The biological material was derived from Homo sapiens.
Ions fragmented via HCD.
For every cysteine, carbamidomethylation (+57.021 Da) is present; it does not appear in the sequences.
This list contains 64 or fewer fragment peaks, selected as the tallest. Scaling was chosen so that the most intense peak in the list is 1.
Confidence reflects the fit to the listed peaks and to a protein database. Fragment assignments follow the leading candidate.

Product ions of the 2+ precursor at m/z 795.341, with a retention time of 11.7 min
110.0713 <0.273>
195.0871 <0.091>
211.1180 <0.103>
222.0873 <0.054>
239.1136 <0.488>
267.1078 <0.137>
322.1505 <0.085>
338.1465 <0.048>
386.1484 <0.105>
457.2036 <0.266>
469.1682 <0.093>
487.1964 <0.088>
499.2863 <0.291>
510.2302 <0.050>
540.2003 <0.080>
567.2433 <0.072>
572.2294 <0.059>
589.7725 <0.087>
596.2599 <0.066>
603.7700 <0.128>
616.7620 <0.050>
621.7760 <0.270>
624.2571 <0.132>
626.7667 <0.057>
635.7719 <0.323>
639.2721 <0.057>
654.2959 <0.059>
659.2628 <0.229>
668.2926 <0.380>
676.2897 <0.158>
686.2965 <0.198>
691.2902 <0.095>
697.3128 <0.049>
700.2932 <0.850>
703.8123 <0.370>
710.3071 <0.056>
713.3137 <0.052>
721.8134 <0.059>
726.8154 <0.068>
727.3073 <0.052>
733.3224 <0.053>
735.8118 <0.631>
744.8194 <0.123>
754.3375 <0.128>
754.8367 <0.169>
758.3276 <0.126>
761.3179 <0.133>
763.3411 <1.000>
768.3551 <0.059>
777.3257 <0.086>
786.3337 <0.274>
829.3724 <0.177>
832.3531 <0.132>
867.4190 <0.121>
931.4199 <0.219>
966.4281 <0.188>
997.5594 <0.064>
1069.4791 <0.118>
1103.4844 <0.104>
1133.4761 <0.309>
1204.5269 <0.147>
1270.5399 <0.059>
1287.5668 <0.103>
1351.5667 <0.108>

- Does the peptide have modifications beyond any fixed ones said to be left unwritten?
  Yes. What should be reported: oxidation on M3.

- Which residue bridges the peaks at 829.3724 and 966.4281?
  It works out to 137.0557, which fits histidine (H) (residue mass 137.0589).

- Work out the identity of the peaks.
  457.2036 is y4, 572.2294 is y5, 659.2628 is y6, 758.3276 is y7, 829.3724 is y8, 966.4281 is y9, 1103.4844 is y10, 1204.5269 is y11, 1351.5667 is y12, 676.2897 is y12²⁺, 744.8194 is y13²⁺, 239.1136 is b2, 386.1484 is b3, 487.1964 is b4, 624.2571 is b5, 761.3179 is b6, 832.3531 is b7, 931.4199 is b8, 1133.4761 is b10, 567.2433 is b10²⁺, 1270.5399 is b11, 635.7719 is b11²⁺, 700.2932 is b12²⁺, 735.8118 is b13²⁺, 1287.5668 is y12-CH4SO, 322.1505 is b3-CH4SO, 697.3128 is b6-CH4SO, 768.3551 is b7-CH4SO, 867.4190 is b8-CH4SO, 1069.4791 is b10-CH4SO, 626.7667 is b11-H2O²⁺, 691.2902 is b12-H2O²⁺, 211.1180 is a2, 596.2599 is a5, 733.3224 is a6, 763.3411 is prec-CH4SO²⁺, 786.3337 is prec-H2O²⁺, 267.1078 is HE internal, 338.1465 is HEA internal, 469.1682 is SDHE internal, 110.0713 is Imm-H

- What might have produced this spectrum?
  THM(+15.99)THHAVSDHEAT (99%)

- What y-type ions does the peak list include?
  y4, y5, y6, y7, y8, y9, y10, y11, y12 and y13.

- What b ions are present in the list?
  b2, b3, b4, b5, b6, b7, b8, b10, b11, b12 and b13.